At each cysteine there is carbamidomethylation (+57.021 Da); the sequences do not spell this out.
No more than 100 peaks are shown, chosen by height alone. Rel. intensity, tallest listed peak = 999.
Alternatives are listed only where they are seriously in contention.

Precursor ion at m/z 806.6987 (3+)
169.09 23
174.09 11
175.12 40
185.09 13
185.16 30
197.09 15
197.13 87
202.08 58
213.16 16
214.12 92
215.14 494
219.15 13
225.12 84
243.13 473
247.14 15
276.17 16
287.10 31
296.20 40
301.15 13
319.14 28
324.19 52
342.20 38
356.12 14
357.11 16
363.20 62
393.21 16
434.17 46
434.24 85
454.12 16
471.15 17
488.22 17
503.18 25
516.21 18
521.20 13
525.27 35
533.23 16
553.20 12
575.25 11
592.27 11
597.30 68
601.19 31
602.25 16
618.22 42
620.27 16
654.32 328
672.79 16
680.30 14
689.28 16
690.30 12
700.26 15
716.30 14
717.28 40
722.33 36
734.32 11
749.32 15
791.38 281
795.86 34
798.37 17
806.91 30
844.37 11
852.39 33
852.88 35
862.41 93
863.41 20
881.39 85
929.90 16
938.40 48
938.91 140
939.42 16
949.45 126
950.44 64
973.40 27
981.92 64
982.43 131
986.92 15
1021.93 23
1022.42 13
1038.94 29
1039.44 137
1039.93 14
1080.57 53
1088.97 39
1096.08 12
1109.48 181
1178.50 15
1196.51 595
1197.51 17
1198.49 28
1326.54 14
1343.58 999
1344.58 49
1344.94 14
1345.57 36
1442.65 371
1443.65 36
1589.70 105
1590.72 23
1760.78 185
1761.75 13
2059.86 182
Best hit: ELVNSN[+0.9840]GNFVFSCSAHGYASTR (confidence 55%); else ELVNSNGN[+0.9840]FVFSCSAHGYASTR (confidence 35%)
The site of the modification is ambiguous.
From protein: Calpain catalytic domain-containing protein (SMACR_04079, A0A8S8ZMG9)
Location: 363-384
Taxon: Sordaria macrospora
Precursor neutral mass: 2417.074 Da
Explained peaks (top candidate): 175.12 -> y1; 276.17 -> y2; 363.20 -> y3; 434.24 -> y4; 597.30 -> y5; 654.32 -> y6; 791.38 -> y7; 862.41 -> y8; 949.45 -> y9; 1109.48 -> y10; 1196.51 -> y11; 1343.58 -> y12; 1442.65 -> y13; 852.39 -> y15++; 1760.78 -> y16; 938.40 -> y17++; 981.92 -> y18++; 1038.94 -> y19++; 243.13 -> b2; 342.20 -> b3; 1178.50 -> y11-H2O; 1326.54 -> y12-NH3; 929.90 -> y17-NH3++; 973.40 -> y18-NH3++; 2059.86 -> y19-NH3; 225.12 -> b2-H2O; 324.19 -> b3-H2O; 525.27 -> b5-H2O; 215.14 -> a2; 174.09 -> int. NS-CO; 185.16 -> int. LV-CO; 202.08 -> int. NS; 213.16 -> int. LV; 214.12 -> int. VN; 219.15 -> int. FV-CO; 247.14 -> int. FV; 287.10 -> int. N[+0.9840]GN; 301.15 -> int. VNS; 319.14 -> int. GNF; 434.17 -> int. N[+0.9840]GNF; 863.41 -> y8 13C; 982.43 -> y18++ 13C; 1197.51 -> y11 13C; 1344.58 -> y12 13C; 1443.65 -> y13 13C

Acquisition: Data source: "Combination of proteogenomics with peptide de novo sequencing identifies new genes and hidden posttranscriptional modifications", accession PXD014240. Origin (species): Sordaria macrospora. Recorded for this sample: strain: R19027 (wild type); genotype: wild type; genome: PRJNA391581; material: mycelium; time: 7 days; medium: BMM liquid medium; method: trypsin digestion, pH 8. Cleavage enzyme: trypsin.